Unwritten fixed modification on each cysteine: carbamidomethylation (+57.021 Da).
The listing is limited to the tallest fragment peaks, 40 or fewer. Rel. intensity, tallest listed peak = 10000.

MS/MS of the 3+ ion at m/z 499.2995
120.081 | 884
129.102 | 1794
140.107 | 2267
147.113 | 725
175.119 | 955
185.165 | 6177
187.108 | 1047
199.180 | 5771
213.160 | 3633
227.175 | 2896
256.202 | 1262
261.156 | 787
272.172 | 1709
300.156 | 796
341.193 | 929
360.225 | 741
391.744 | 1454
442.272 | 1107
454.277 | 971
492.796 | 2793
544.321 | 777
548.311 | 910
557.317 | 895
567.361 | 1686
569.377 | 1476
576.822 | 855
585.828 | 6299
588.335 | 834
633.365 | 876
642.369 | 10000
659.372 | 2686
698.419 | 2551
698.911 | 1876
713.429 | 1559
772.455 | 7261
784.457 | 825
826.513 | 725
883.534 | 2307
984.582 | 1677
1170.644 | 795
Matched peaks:
- y(1) +R, 175.119
- y(2) +P, 272.172
- y(4) +K[Propionyl]L, 569.377
- y(5) +E, 698.419
- y(6) +K, 826.513
- y(7) +G, 883.534
- y(7)++, 442.272
- y(8) +T, 984.582
- y(8)++, 492.796
- y(9)++ +E, 557.317
- y(10) +G, 1170.644
- y(10)++, 585.828
- y(11)++ +L, 642.369
- y(12)++ +L, 698.911
- b(2) +VL, 213.160
- y(9)-H2O++, 548.311
- y(10)-H2O++, 576.822
- y(11)-H2O++, 633.365
- a(2), 185.165
- int LL-CO, 199.180
- int LL, 227.175
- int LGE, 300.156
Match: VLLGETGKEK[Propionyl]LPR (confidence 0.85)
Mods: propionylation on K10
Chemical formula: C67H118N18O20
Calculated monoisotopic mass: 1494.8770 Da
Mass error: -0.2 ppm
Matched intensity: 67%
Bond coverage: 11 of 12
Protein: Small ribosomal subunit protein uS17 (RPS11, P62280)
Protein's organism: Homo sapiens
Precursor neutral mass: 1494.877 Da

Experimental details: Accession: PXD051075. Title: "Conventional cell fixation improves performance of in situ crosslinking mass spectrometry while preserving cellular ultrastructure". The study covers Escherichia coli and Homo sapiens. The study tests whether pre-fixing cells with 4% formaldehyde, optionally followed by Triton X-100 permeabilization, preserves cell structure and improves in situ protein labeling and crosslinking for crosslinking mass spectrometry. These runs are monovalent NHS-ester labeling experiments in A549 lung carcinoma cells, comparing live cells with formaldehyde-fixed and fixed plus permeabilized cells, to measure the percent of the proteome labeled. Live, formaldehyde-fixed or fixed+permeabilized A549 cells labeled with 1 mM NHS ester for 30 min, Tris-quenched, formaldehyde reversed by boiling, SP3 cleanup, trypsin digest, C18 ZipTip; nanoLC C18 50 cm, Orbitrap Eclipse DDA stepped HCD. Sample conditions: strain: A549; material: cells; treatment: 4% formaldehyde fixation; dose: 1 mM labeling reagent; time: 30 min labeling; medium: Ham's F-12K with 10% FBS. Cleaved with trypsin. Run on Orbitrap Eclipse, fragmented with HCD.